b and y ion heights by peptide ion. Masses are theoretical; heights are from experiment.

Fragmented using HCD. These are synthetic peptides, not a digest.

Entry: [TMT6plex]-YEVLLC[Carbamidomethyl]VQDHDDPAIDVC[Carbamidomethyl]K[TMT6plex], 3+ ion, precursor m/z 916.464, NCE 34
376.28 17 y1
393.23 8 b1
516.29 3 y7^2+
522.28 17 b2
536.31 27 y2
621.34 23 b3
635.37 36 y3
699.85 18 y10^2+
734.43 38 b4
743.88 10 b10^2+
750.40 43 y4
757.36 6 y11^2+
801.40 43 b11^2+
821.39 3 y12^2+
847.51 35 b5
858.91 100 b12^2+
863.49 22 y5
907.44 11 b13^2+
934.52 10 y6
942.95 21 b14^2+
999.50 5 b15^2+
1007.54 26 b6
1031.58 91 y7
1057.01 13 b16^2+
1106.61 14 b7
1146.60 23 y8
1234.67 11 b8
1261.63 18 y9
1349.70 20 b9
1398.69 3 y10
1513.72 3 y11

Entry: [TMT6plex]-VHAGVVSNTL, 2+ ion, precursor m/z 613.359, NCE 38
132.10 10 y1
233.15 26 y2
329.24 19 b1
347.22 100 b5^2+
396.75 27 b6^2+
440.27 20 b7^2+
466.30 32 b2
497.29 12 b8^2+
537.33 22 b3
547.81 5 b9^2+
594.36 57 b4
693.42 82 b5
792.49 32 b6
879.52 9 b7
993.57 8 b8

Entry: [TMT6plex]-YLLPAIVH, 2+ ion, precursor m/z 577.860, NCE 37
156.08 100 y1
255.15 24 y2
368.23 1 y3
393.23 14 b1
506.32 33 b2
536.32 2 y5
619.40 68 b3
716.45 4 b4
787.49 50 b5
900.58 18 b6
999.64 4 b7

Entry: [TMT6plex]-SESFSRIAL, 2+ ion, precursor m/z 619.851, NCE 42
132.10 28 y1
203.14 35 y2
316.22 3 y3
317.20 34 b1
446.24 53 b2
461.75 2 y8^2+
462.24 90 b6^2+
472.32 7 y4
518.78 12 b7^2+
533.28 100 b3
554.30 15 b8^2+
559.36 10 y5
680.35 78 b4
706.42 6 y6
767.38 39 b5
793.46 32 y7
922.50 13 y8

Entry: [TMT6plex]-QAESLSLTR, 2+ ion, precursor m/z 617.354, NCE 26
175.12 100 y1
276.17 6 y2
358.23 56 b1
389.25 4 y3
429.27 20 b2
476.28 7 y4
558.31 45 b3
589.37 7 y5
645.34 12 b4
676.40 44 y6
758.42 20 b5
805.44 14 y7
845.46 27 b6
876.48 40 y8
958.54 20 b7
1059.59 29 b8

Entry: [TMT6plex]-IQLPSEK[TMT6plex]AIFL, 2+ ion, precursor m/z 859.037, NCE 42
279.17 2 y2
343.25 55 b1
471.31 100 b2
584.40 33 b3
627.89 22 b7^2+
663.41 20 b8^2+
719.96 8 b9^2+
768.48 3 b5
793.49 2 b10^2+
820.55 6 y5
897.52 7 b6
949.59 2 y6
1036.62 2 y7
1133.68 15 y8
1246.76 3 y9
1254.78 1 b7
1374.82 2 y10

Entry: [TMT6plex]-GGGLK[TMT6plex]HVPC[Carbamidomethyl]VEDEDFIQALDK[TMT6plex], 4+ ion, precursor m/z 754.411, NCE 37
302.70 1 y3^2+
336.88 2 b6^3+
369.91 3 b7^3+
376.28 51 y1
436.29 8 b5^2+
455.60 7 b9^3+
488.62 4 b10^3+
491.30 53 y2
504.82 48 b6^2+
514.32 1 b4
531.64 7 b11^3+
554.36 100 b7^2+
569.98 12 b12^3+
602.88 3 b8^2+
604.39 42 y3
612.99 6 b13^3+
651.34 55 b14^3+
675.42 39 y4
682.90 6 b9^2+
700.36 8 b15^3+
732.43 6 b10^2+
796.95 6 b11^2+
803.48 17 y5
854.47 11 b12^2+
871.58 2 b5
916.57 3 y6
918.99 3 b13^2+
976.50 40 b14^2+
1008.64 6 b6
1050.04 12 b15^2+
1106.58 2 b16^2+
1107.70 9 b7

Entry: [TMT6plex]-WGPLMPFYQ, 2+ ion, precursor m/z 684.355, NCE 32
147.08 42 y1
310.14 58 y2
416.25 10 b1
457.21 3 y3
473.27 9 b2
554.26 28 y4
570.32 2 b3
683.41 48 b4
685.30 2 y5
814.45 100 b5
911.50 3 b6
1058.57 27 b7
1221.63 5 b8